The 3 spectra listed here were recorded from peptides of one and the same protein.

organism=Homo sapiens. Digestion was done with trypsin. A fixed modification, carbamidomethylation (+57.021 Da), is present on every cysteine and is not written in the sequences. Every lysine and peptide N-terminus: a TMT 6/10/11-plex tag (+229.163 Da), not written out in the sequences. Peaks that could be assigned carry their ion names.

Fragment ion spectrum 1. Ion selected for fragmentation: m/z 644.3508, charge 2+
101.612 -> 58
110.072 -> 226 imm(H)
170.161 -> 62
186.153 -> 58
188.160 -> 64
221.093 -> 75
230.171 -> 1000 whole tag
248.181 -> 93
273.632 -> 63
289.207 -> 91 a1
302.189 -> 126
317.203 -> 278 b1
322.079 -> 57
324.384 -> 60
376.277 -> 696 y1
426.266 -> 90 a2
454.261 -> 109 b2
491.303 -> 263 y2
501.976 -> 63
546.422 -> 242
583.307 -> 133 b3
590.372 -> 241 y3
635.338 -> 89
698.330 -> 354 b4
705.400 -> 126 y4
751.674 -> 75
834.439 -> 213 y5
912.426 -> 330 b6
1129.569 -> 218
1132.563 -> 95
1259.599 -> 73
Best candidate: SHEDVDK, confident

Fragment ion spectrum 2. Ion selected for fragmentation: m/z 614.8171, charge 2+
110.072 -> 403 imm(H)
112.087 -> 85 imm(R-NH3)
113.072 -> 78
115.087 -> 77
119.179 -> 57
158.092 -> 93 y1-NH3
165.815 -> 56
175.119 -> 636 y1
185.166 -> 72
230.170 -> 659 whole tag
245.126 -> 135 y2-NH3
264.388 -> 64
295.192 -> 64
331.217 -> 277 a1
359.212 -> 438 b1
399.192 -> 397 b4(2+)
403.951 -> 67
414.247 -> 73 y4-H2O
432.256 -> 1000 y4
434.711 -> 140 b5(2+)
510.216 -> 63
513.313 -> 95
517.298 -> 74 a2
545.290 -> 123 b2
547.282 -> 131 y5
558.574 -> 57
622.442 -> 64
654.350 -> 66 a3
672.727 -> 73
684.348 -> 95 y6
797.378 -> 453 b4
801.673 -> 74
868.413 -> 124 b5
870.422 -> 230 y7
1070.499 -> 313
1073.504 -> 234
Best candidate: EWHDAVSR, confident

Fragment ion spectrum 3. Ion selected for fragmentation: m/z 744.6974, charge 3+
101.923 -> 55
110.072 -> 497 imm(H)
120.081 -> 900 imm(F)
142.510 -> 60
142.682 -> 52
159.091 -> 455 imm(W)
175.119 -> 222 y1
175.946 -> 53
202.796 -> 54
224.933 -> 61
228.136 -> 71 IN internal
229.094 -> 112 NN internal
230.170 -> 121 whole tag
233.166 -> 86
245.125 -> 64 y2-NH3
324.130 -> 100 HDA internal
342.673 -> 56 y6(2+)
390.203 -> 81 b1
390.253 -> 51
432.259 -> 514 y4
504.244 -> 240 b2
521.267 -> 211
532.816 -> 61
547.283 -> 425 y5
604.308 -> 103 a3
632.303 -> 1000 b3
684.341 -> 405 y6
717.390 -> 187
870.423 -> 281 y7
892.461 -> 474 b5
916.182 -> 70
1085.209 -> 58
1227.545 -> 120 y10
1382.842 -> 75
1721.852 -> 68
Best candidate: CNQIFINNEWHDAVSR, confident

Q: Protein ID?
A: Aldehyde dehydrogenase, mitochondrial (ALDH2, P05091).

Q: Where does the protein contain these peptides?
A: CNQIFINNEWHDAVSR (36-51), EWHDAVSR (44-51), SHEDVDK (251-257).

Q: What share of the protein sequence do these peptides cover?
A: Coverage 4% (23/517 residues).